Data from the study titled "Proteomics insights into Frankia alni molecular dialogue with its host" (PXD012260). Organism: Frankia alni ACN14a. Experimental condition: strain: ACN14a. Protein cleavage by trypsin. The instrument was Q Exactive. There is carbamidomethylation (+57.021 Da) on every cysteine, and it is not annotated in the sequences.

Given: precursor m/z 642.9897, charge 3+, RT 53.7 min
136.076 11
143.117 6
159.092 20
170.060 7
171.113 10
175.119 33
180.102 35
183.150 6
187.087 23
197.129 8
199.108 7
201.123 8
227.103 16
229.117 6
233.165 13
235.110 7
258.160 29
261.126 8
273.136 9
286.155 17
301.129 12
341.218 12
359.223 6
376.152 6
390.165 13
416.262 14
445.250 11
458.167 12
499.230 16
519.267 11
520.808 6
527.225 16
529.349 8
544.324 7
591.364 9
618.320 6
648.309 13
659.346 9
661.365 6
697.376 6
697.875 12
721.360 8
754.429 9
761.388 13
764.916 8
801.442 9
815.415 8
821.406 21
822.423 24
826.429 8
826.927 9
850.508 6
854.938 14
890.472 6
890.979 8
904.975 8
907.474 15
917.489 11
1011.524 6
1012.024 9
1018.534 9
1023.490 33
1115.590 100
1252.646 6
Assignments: imm(Y) 136.076, imm(W) 159.092, y1 175.119, a2 258.160, b2 286.155, int. PEY 390.165, int. YHPT 499.230, int. PEYH 527.225, y5 591.364, y10-NH3++ 618.320, y6 754.429, y13++ 821.406, y7 917.489, y8 1018.534, y9 1115.590, y10 1252.646
Peptide candidates: {"VWPEYHPTYYGVFLR": "98%"}
Chemical formula: C96H127N21O22
Theoretical neutral mass: 1925.9465 Da
Matched intensity: 39%
Bonds covered: 8 of 14
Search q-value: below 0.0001
Protein match: Glyoxalase family protein (FRAAL1293, Q0RR68)
Location: 98-112
Order not shown by the fragments: V1-W2, P3-Y5, G11-L14